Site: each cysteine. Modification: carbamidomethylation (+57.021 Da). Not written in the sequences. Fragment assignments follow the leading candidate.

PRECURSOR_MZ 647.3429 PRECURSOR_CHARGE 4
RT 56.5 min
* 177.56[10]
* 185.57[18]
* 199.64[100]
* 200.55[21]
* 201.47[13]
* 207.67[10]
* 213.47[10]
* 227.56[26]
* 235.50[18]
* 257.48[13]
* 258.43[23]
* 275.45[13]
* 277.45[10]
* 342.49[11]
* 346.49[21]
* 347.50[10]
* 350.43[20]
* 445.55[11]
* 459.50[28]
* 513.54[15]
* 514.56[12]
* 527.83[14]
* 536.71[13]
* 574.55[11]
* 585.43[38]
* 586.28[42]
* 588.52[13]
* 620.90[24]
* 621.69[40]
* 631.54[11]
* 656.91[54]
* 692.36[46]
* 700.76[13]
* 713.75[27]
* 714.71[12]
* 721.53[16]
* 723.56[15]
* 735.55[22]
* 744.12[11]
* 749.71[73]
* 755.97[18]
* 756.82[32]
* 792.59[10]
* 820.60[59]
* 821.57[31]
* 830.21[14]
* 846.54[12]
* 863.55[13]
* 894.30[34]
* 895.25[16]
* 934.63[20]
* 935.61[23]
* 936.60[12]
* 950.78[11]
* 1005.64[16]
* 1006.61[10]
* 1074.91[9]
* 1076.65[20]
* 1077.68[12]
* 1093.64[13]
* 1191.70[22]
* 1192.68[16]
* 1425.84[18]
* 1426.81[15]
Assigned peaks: 275.45 (y2); 342.49 (b3); 346.49 (y3); 459.50 (y4); 588.52 (y5); 631.54 (b6-H2O); 713.75 (y13 2+); 735.55 (y6); 755.97 (b13 2+); 846.54 (y7-NH3); 863.55 (y7); 934.63 (y8); 1005.64 (y9); 1006.61 (y9 iso1); 1074.91 (y19 2+); 1076.65 (y10); 1077.68 (y10 iso1); 1191.70 (y11); 1192.68 (y11 iso1); 1425.84 (y13); 1426.81 (y13 iso1)
Match: LLDPPLHEFVPHDAAAQFELAQK
Est. probability: 99%
Alternative assignments: none found
Elemental formula: C120H180N30O34 | Theoretical neutral mass: 2585.3278 Da | Matched intensity: 25% | Bond coverage: 13 of 22 | Protein's organism: Trypanosoma brucei | Stretches of unproven order: L1-D3, P5-V10, P11-H12, Q22-K23

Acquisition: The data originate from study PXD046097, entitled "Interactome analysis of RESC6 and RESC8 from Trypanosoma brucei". The origin of the sample is Trypanosoma brucei. Recorded for this sample: strain: procyclic form 29-13; material: mitochondrial extract; extract: streptavidin pulldown of biotinylated proteins; genotype: RESC8-TurboID, RESC14 RNAi. The protein sample was treated with trypsin for digestion. Spectra were acquired by HCD fragmentation; the instrument was Orbitrap Fusion Lumos. Fragment tolerance: 0.5 m/z.